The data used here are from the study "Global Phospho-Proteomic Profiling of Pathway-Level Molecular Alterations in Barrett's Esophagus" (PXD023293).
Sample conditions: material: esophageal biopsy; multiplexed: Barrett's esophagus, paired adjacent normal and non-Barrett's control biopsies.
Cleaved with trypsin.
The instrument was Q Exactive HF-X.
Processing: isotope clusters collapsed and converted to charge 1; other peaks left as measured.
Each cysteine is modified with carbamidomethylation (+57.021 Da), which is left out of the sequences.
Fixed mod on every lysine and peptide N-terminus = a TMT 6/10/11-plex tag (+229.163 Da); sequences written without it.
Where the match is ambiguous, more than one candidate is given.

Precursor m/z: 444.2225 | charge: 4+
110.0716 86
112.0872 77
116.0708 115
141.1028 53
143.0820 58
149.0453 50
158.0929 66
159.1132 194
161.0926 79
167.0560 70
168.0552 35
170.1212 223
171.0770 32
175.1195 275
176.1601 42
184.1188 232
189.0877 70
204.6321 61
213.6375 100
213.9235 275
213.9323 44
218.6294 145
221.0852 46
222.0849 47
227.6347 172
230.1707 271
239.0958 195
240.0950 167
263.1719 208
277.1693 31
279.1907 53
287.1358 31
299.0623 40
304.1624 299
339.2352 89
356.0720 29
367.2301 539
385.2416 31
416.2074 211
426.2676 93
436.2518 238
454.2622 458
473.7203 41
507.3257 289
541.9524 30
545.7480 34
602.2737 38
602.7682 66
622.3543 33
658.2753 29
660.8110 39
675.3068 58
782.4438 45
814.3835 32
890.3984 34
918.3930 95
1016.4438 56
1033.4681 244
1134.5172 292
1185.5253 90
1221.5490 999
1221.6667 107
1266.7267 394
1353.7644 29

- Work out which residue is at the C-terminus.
  Residue: arginine (R).

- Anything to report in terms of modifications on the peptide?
  None.

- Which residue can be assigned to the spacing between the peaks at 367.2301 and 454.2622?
  Measured gap 87.0321 versus residue mass 87.0320: a match to serine (S).

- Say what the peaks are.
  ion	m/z
y1	175.1195
y2	304.1624
y5	675.3068
y6^2	416.2074
y7^2	473.7203
y8	1033.4681
y9	1134.5172
y10	1221.5490
y11^2	660.8110
b1	367.2301
b1^2	184.1188
b2	454.2622
b2^2	227.6347
b3^2	277.1693
y1-NH3	158.0929
y2-NH3	287.1358
y5-NH3	658.2753
y6-NH3	814.3835
y8-NH3	1016.4438
y10-H2O^2	602.2737
y10-NH3^2	602.7682
b2-H2O	436.2518
b2-H2O^2	218.6294
b4-H2O	622.3543
a1	339.2352
a2	426.2676
int ST-CO	161.0926
int ST-H2O	171.0770
int ST	189.0877
Imm-H	110.0716
Imm-R-NH3	112.0872
whole tag	230.1707

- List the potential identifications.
  1. HSVSTSDRNQEER (firm)

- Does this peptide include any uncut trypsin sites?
  1, C-terminal to R8.

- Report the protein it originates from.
  ATP-dependent DNA helicase DDX31 (DDX31, Q9H8H2), residues 184 to 196.

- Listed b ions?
  b1, b2 and b3.

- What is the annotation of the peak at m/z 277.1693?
  Peak at m/z 277.1693, assigned b3^2: the first 3 residues (HSV), charge 2+.